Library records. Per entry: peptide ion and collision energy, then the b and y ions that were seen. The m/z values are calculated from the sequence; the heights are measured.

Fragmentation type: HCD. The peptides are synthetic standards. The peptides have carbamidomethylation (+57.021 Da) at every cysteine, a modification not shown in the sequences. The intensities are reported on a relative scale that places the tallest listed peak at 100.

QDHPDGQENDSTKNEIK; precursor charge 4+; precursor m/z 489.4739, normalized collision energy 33
[
• 147.113 Th / 100 y1
• 260.197 Th / 90 y2
• 410.232 Th / 49 y7^2
• 650.253 Th / 47 b6
• 524.767 Th / 47 y9^2
• 787.868 Th / 31 y14^2
• 503.282 Th / 31 y4
• 525.581 Th / 30 y14^3
• 934.484 Th / 28 y8
• 819.457 Th / 28 y7
• 244.093 Th / 28 b2
• 381.152 Th / 26 b3
]

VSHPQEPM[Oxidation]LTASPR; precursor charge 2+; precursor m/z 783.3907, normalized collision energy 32
[
• 324.167 Th / 100 b3
• 1242.615 Th / 96 y11
• 621.811 Th / 54 y11^2
• 888.461 Th / 42 y8
• 690.340 Th / 29 y12^2
• 678.321 Th / 21 b6
• 1017.503 Th / 14 y9
• 1145.562 Th / 12 y10
• 733.856 Th / 9 y13^2
• 549.278 Th / 9 b5
• 272.172 Th / 7 y2
• 531.289 Th / 7 y5
• 359.204 Th / 6 y3
• 430.241 Th / 5 y4
• 644.373 Th / 4 y6
• 444.734 Th / 4 y8^2
• 175.119 Th / 3 y1
• 775.373 Th / 3 b7
• 604.292 Th / 3 b11^2
• 421.219 Th / 2 b4
• 1207.578 Th / 2 b11
• 791.408 Th / 2 y7
• 1294.610 Th / 1 b12
• 187.108 Th / 1 b2
]

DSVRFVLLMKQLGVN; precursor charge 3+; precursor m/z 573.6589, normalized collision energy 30
[
• 133.061 Th / 100 y1
• 817.457 Th / 49 b7
• 930.541 Th / 40 b8
• 704.373 Th / 37 b6
• 1061.581 Th / 34 b9
• 789.429 Th / 22 y7
• 659.371 Th / 22 b11^2
• 658.388 Th / 19 y6
• 605.304 Th / 12 b5
• 793.958 Th / 10 b14^2
• 744.424 Th / 9 b13^2
• 1189.676 Th / 7 b10
• 458.236 Th / 7 b4
• 232.129 Th / 5 y2
• 1015.597 Th / 4 y9
• 289.151 Th / 4 y3
• 303.156 Th / 4 b5^2
• 409.232 Th / 4 b7^2
• 352.690 Th / 4 b6^2
]

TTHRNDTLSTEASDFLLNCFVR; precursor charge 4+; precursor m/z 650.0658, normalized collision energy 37
[
• 695.329 Th / 100 y5
• 808.413 Th / 96 y6
• 765.345 Th / 63 b14^2
• 628.797 Th / 49 b11^2
• 175.119 Th / 46 y1
• 581.286 Th / 32 y4
• 664.315 Th / 28 b12^2
• 939.464 Th / 26 b8
• 921.497 Th / 22 y7
• 470.236 Th / 19 b8^2
• 421.256 Th / 18 y3
• 413.694 Th / 18 b7^2
• 725.333 Th / 15 b6
• 513.752 Th / 14 b9^2
• 274.187 Th / 13 y2
• 564.276 Th / 12 b10^2
• 1026.496 Th / 12 b9
• 838.879 Th / 10 b15^2
• 203.103 Th / 9 b2
• 1529.683 Th / 6 b14
• 1068.566 Th / 6 y8
]

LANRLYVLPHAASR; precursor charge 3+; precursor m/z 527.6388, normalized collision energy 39
[
• 638.337 Th / 100 y6
• 404.225 Th / 83 y4
• 271.146 Th / 60 y5^2
• 830.488 Th / 54 b7
• 541.284 Th / 51 y5
• 731.420 Th / 48 b6
• 319.672 Th / 35 y6^2
• 943.572 Th / 25 b8
• 175.119 Th / 24 y1
• 333.188 Th / 19 y3
• 568.357 Th / 15 b5
• 455.272 Th / 14 b4
• 751.421 Th / 8 y7
• 734.413 Th / 7 y13^2
• 366.214 Th / 6 b6^2
• 262.151 Th / 4 y2
• 185.128 Th / 4 b2
• 698.894 Th / 3 y12^2
• 850.489 Th / 3 y8
• 376.214 Th / 2 y7^2
• 415.748 Th / 2 b7^2
• 284.682 Th / 2 b5^2
• 228.140 Th / 1 b4^2
• 660.383 Th / 1 b12^2
• 1013.553 Th / 1 y9
• 472.290 Th / 1 b8^2
• 299.171 Th / 1 b3
• 589.346 Th / 1 b10^2
• 520.816 Th / 1 b9^2
]